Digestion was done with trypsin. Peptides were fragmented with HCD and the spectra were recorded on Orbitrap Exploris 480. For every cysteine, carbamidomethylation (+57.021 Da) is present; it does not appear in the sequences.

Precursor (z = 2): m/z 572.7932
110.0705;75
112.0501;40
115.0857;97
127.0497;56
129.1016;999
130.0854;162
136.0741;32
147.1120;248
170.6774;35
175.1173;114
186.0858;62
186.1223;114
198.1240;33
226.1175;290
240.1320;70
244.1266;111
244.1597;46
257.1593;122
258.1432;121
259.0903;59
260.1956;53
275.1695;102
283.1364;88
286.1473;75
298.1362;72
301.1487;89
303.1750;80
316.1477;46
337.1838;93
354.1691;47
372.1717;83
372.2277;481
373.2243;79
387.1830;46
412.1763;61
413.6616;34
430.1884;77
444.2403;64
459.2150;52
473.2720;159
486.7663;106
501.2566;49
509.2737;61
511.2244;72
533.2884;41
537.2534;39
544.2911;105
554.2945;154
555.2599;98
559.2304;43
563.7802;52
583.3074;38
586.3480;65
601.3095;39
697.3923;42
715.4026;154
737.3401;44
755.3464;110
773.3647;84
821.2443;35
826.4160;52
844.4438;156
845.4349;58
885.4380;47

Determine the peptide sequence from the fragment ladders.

The neutral mass calculated from the precursor m/z 572.7932 and charge 2+ is 1143.572 Da.

y ions read from the C-terminal end; the starting point is water plus a proton (19.018):
y1 147.1120: +128.0942 = K
y2 275.1695: +128.0575 = Q
y3 372.2277: +97.0582 = P
y4 473.2720: +101.0443 = T
y5 586.3480: +113.0760 = L/I
y6 715.4026: +129.0546 = E
y7 844.4438: +129.0412 = E
From the end of the y ladder to the whole peptide (MH+): 300.14 = a gap (could be H + Y, or N + W, in either order)

b series, N-terminal residue first, counted from a proton (1.007):
b 301.1487: +300.1414 = a gap (could be H + Y, or N + W, in either order)
b 430.1884: +129.0397 = E
b 559.2304: +129.0420 = E
b 773.3647: +214.1343 = a gap (could be L/I + T, in either order)
From: last b ion; to: whole peptide (MH+ - H2O); difference: 353.20 = unidentified residues

So far the sequence reads <gap 300.1414>EELTPQK, with masses in place of the unread parts. L = Leu or Ile.

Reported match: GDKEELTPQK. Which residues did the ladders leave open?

The gap of 300.1414 is GDK, calculated 300.143.
The peptide's calculated mass is 1143.577 Da.

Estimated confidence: 99%
Peaks accounted for: y1-18 at 129.1016 | y1-17 at 130.0854 | y1 at 147.1120 | y2-18 at 257.1593 | y2-17 at 258.1432 | y2 at 275.1695 | b3-18 at 283.1364 | b3 at 301.1487 | EEL internal at 372.1717 | y3 at 372.2277 | b7^2+ at 387.1830 | b4-18 at 412.1763 | b4 at 430.1884 | y4 at 473.2720 | y8^2+ at 486.7663 | y9^2+ at 544.2911 | b5 at 559.2304 | parent-18^2+ at 563.7802 | y5 at 586.3480 | y6-18 at 697.3923 | y6 at 715.4026 | b7-18 at 755.3464 | b7 at 773.3647 | y7-18 at 826.4160 | y7 at 844.4438